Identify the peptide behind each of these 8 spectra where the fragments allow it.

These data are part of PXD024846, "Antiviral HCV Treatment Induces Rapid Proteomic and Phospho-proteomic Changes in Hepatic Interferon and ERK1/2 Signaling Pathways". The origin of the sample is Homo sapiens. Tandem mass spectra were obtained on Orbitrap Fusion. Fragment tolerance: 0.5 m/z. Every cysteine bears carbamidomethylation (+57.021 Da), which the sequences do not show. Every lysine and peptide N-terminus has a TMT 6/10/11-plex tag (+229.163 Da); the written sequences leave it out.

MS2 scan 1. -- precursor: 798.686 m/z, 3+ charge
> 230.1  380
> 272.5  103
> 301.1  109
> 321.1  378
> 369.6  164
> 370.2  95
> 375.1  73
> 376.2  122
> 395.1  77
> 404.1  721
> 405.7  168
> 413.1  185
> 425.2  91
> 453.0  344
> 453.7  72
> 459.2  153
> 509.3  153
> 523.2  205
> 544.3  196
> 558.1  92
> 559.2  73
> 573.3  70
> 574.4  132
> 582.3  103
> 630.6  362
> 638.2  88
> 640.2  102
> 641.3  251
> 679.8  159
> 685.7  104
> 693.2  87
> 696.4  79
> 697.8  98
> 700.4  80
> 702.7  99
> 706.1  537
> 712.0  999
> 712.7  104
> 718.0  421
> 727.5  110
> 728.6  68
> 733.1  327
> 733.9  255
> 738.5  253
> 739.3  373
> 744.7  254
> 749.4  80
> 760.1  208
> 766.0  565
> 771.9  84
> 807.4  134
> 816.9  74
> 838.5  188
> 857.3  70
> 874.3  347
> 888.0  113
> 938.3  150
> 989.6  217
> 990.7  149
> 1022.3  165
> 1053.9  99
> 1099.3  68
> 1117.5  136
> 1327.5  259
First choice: AS[Phospho]RDPS[Phospho]PIQDGNEDM[Oxidation]K
Probability correct: 0.99
Modified residues: phosphorylation on S2, phosphorylation on S6 and oxidation on M15
Observed mass: 2393.036 Da
Ion assignments: b1 301.1; b4-H3PO4++ 321.1; y1 376.2; b6-H3PO4++ 453.7; y2 523.2; y8-H2O++ 582.3; y3 638.2; b4-H3PO4 641.3; b10-H3PO4++ 679.8; y10++ 696.4; b5-H3PO4 738.5; b4 739.3; y4-H2O 749.4; precursor-H3PO4+++ 766.0; y6 938.3

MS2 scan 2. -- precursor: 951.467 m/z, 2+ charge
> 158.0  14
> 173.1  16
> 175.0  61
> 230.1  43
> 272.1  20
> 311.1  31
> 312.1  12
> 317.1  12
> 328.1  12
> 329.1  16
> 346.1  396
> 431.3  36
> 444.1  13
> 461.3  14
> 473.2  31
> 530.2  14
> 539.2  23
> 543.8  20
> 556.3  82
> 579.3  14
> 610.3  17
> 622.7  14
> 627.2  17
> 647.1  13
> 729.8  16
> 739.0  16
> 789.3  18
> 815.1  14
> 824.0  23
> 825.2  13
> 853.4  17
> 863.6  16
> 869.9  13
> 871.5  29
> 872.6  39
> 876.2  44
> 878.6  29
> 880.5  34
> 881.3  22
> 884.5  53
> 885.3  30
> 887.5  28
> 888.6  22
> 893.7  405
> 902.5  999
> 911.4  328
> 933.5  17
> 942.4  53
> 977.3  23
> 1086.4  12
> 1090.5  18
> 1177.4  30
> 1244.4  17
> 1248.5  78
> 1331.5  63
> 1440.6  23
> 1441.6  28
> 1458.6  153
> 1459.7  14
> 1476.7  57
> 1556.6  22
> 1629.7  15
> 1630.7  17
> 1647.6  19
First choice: SRT[Phospho]ASLTSAASVDGNR
Probability correct: 0.80
Not ruled out: SRTAS[Phospho]LTSAASVDGNR - 0.20
The peaks do not settle the modification site.
Observed mass: 1900.919 Da
Ion assignments under the best match: y1 175.0; y2-NH3 272.1; b1 317.1; y3 346.1; b2 473.2; b3-H3PO4 556.3; b4-H3PO4 627.2; y9 876.2; precursor-H3PO4++ 902.5; precursor-H2O++ 942.4; y10 977.3; y12 1177.4; y13 1248.5; y14-H3PO4 1331.5; b12 1441.6; b13-H3PO4 1458.6; b13-H3PO4 M+1 1459.7; b13 1556.6; b15-H3PO4 1629.7; b15-H3PO4 M+1 1630.7

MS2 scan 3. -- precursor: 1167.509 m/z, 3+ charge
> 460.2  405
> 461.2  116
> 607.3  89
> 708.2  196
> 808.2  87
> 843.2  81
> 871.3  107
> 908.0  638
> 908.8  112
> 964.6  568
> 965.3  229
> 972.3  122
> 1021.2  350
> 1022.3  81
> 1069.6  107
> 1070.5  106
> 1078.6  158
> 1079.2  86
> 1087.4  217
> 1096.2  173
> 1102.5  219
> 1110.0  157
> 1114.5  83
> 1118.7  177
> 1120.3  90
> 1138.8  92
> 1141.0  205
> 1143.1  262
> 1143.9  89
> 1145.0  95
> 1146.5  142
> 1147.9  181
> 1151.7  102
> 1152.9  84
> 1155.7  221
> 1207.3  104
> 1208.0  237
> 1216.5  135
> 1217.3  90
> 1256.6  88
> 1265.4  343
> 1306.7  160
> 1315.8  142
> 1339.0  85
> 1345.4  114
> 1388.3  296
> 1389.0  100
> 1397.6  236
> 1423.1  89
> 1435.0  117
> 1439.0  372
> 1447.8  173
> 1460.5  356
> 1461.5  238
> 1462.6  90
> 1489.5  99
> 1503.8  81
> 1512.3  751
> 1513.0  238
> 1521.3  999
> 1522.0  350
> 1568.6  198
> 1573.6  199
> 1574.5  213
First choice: THAVSVSETDDY[Phospho]AEIIDEEDTYTM[Oxidation]PSTR
Probability correct: 0.65
Not ruled out: THAVS[Phospho]VSETDDYAEIIDEEDTYTM[Oxidation]PSTR - 0.15; THAVSVS[Phospho]ETDDYAEIIDEEDTYTM[Oxidation]PSTR - 0.10
The peaks do not settle the modification site.
Observed mass: 3499.505 Da
Ion assignments under the best match: y4 460.2; y4 M+1 461.2; y5 607.3; y6 708.2; y7 871.3; b14++ 908.0; b15++ 964.6; y8 972.3; b16++ 1021.2; b17-H2O++ 1069.6; b17++ 1078.6; y9 1087.4; b18++ 1143.1; b19++ 1208.0; y10 1216.5; y10 M+1 1217.3; b10 1256.6; b20++ 1265.4; b21++ 1315.8; y22++ 1339.0; y11 1345.4; y23++ 1389.0; y24-H2O++ 1423.1; b23-H2O++ or b23-NH3++ 1439.0; b23++ 1447.8; y12 1460.5; y12 M+1 1461.5; b24-H2O++ 1512.3; b24++ 1521.3; y13 1573.6; y13 M+1 1574.5

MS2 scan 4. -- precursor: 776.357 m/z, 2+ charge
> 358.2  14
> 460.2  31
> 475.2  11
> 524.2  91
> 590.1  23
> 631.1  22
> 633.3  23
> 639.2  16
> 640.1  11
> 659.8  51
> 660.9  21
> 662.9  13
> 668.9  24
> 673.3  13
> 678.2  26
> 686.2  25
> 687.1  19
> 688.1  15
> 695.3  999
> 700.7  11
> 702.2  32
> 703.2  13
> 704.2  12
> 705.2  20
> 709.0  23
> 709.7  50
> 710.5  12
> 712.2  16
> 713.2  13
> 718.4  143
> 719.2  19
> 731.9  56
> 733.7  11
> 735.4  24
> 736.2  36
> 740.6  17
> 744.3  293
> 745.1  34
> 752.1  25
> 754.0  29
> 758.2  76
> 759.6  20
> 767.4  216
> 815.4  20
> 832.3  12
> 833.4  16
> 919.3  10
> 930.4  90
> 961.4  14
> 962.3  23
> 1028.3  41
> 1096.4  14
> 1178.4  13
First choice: QFQS[Phospho]LDTTM[Oxidation]R
Probability correct: 0.99
Modified residues: phosphorylation on S4 and oxidation on M9
Observed mass: 1550.699 Da
Ion assignments: y7++ 460.2; y4 524.2; b3 633.3; b4-H3PO4 702.2; b4-H3PO4 M+1 703.2; y6-NH3 735.4; y6 752.1; precursor-H2O++ 767.4; b5-H3PO4 815.4; b6-H3PO4 930.4; b6 1028.3; y9-H3PO4 1096.4

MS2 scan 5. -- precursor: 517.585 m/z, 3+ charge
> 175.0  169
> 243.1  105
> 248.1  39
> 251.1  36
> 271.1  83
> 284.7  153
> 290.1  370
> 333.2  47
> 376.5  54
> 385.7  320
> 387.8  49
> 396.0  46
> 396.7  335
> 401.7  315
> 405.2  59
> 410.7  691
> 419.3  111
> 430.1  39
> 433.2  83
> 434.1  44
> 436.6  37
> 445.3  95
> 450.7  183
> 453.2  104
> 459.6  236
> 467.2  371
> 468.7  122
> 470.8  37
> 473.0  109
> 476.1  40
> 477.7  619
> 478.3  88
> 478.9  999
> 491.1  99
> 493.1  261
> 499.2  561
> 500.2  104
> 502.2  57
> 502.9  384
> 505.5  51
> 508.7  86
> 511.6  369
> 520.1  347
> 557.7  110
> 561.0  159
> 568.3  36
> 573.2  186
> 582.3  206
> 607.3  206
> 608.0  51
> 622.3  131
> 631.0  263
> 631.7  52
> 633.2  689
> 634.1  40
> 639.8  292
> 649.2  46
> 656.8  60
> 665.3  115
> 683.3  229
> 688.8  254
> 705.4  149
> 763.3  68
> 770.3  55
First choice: SLS[Phospho]PSHLTEDR
Probability correct: 0.95
Modified residues: phosphorylation on S3
Observed mass: 1549.733 Da
Ion assignments: y1 175.0; y2 290.1; y6++ 385.7; b6-H3PO4++ 410.7; y3 419.3; b2 430.1; b6-H2O++ 450.7; b6++ 459.6; b7-H3PO4++ 467.2; y8++ 477.7; b3-H3PO4 499.2; b3-H3PO4 M+1 500.2; y4-H2O 502.2; precursor-H2O+++ 511.6; y4 520.1; b8-H2O++ 557.7; b9-H3PO4++ 582.3; b9-H2O++ 622.3; y5 633.2; y5 M+1 634.1; b10-H3PO4++ 639.8; b5-H3PO4 683.3; b10++ 688.8; b5-H2O 763.3; y6 770.3

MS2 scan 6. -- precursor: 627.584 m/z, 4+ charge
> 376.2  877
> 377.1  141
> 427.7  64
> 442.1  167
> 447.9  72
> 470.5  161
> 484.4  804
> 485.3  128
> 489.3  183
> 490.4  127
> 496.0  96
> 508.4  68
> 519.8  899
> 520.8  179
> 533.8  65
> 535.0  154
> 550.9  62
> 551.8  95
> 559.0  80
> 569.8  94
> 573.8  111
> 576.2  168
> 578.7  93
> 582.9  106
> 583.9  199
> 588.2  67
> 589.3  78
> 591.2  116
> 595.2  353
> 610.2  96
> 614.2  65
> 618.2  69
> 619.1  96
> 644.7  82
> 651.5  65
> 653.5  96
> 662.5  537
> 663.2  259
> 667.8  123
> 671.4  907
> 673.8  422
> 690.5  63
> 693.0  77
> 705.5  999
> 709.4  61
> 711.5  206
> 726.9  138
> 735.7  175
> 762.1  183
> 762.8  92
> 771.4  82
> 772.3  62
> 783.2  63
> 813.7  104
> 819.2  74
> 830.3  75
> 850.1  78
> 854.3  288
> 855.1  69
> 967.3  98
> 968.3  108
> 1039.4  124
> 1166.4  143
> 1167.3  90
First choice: SVS[Phospho]EAALAQPQGPLGTDSLK
Probability correct: 0.65
Not ruled out: S[Phospho]VSEAALAQPQGPLGTDSLK - 0.35
The peaks do not settle the modification site.
Observed mass: 2506.307 Da
Ion assignments under the best match: y1 376.2; y1 M+1 377.1; b7++ 484.4; y2 489.3; b8++ 519.8; y3 576.2; y11-H2O++ 662.5; y11++ 671.4; y13++ 771.4; b5 783.2; b14++ 830.3; b6 854.3; b6 M+1 855.1; b7 967.3; b9 1166.4; b9 M+1 1167.3

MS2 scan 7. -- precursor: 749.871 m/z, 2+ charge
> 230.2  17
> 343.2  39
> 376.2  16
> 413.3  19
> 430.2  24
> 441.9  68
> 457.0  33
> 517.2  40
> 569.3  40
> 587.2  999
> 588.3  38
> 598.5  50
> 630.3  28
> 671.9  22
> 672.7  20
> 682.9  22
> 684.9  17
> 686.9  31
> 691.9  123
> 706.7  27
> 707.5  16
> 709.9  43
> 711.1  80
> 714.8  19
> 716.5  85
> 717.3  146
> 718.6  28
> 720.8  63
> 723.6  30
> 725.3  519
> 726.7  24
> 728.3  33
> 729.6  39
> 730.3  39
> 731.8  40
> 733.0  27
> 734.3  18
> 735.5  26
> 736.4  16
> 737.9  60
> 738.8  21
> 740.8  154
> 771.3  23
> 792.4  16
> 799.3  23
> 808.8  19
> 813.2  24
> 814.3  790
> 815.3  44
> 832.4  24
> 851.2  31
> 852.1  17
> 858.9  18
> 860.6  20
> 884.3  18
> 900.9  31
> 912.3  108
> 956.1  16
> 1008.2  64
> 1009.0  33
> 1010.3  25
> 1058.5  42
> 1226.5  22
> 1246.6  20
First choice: LSSLS[Phospho]DPVSER
Probability correct: 0.95
Not ruled out: LSSLSDPVS[Phospho]ER - 0.05
The peaks do not settle the modification site.
Modified residues: phosphorylation on S5
Observed mass: 1497.727 Da
Ion assignments under the best match: b1 343.2; b2 430.2; b3 517.2; y5-H2O 569.3; y5 587.2; y5 M+1 588.3; b4 630.3; precursor-H2O++ 740.8; y7-H3PO4 771.3; b6-H3PO4 814.3; b6-H3PO4 M+1 815.3; y7-H2O 851.2; y7-H2O M+1 852.1; y8-H3PO4 884.3; b6 912.3; b8-H3PO4 1010.3; y10-H3PO4 1058.5; b10-H3PO4 1226.5

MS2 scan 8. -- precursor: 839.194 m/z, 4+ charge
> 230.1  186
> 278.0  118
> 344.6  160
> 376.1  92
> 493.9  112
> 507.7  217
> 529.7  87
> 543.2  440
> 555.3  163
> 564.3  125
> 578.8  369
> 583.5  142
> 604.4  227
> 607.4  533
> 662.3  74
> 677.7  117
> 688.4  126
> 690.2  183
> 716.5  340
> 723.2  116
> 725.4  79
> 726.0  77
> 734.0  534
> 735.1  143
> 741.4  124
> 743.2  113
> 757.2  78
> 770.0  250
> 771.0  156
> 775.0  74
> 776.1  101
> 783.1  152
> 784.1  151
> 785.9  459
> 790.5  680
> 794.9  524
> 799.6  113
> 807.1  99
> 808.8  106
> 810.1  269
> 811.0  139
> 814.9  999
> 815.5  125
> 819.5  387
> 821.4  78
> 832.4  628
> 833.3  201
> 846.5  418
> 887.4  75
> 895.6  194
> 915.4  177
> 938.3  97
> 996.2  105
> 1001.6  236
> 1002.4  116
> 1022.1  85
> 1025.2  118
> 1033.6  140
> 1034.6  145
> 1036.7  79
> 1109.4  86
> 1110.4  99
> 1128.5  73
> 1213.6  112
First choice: TKPTQAAGPSS[Phospho]PQKPPT[Phospho]PEETK
Probability correct: 0.55
Not ruled out: TKPTQAAGPS[Phospho]SPQKPPT[Phospho]PEETK - 0.20; TKPTQAAGPS[Phospho]S[Phospho]PQKPPTPEETK - 0.15
The peaks do not settle the modification site.
Observed mass: 3352.747 Da
Ion assignments under the best match: y1 376.1; b5++ or y6++ 507.7; b6++ 543.2; b7++ 578.8; y8++ 604.4; b8++ 607.4; b2 688.4; b14+++ or b15-H3PO4+++ 716.5; b11-H3PO4++ or y9-H3PO4++ 734.0; y16+++ 757.2; b11++ or y9++ 783.1; precursor-H3PO4++++ 814.9; y5-NH3 815.5; y5 832.4; y5 M+1 833.3; b13-H3PO4++ or y11-H3PO4++ 846.5; b13++ or y11++ 895.6; y6-H3PO4 915.4; b14-H3PO4++ 1025.2; y7 1110.4; b8 1213.6